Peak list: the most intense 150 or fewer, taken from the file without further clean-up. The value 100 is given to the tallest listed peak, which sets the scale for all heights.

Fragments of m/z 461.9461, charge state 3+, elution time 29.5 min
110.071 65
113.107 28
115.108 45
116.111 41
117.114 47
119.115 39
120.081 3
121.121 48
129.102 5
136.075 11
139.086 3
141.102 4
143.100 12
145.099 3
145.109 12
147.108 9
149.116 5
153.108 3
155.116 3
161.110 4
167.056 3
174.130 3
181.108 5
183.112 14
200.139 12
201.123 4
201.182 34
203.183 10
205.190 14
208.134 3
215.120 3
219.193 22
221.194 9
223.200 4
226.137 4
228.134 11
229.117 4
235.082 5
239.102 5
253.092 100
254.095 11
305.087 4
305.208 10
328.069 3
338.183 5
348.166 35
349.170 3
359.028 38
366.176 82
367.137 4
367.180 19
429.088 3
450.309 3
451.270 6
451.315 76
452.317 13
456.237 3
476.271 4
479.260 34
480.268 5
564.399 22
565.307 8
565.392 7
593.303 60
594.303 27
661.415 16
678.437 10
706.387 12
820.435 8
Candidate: HDIININLK[+304.2054], 99%
Modifications: an iTRAQ 8-plex tag on K9
Molecular formula: C55[13C]7H106N17[15N]O17
Bonds covered: 7 of 8
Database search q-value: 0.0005
Measured neutral mass: 1382.816 Da
Fragment annotation:
m/z 110.071: Imm-H
m/z 113.107: tag reporter
m/z 115.108: tag reporter
m/z 116.111: tag reporter
m/z 117.114: tag reporter
m/z 119.115: tag reporter
m/z 121.121: tag reporter
m/z 200.139: IN-CO internal
m/z 201.123: DI-CO internal
m/z 228.134: IN internal
m/z 229.117: DI internal
m/z 235.082: b2-H2O
m/z 253.092: b2
m/z 254.095: b2 M+1
m/z 338.183: a3
m/z 348.166: b3-H2O
m/z 349.170: b3-H2O M+1
m/z 366.176: b3
m/z 367.180: b3 M+1
m/z 451.315: y1
m/z 452.317: y1 M+1
m/z 479.260: b4
m/z 480.268: b4 M+1
m/z 564.399: y2
m/z 565.307: a5
m/z 593.303: b5
m/z 594.303: b5 M+1
m/z 661.415: y3-NH3
m/z 678.437: y3
m/z 706.387: b6
m/z 820.435: b7

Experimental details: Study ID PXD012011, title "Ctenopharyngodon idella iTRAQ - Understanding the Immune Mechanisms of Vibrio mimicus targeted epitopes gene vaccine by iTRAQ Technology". The material is from Ctenopharyngodon idella. Peptides were generated by digestion with trypsin. Spectra from Q Exactive.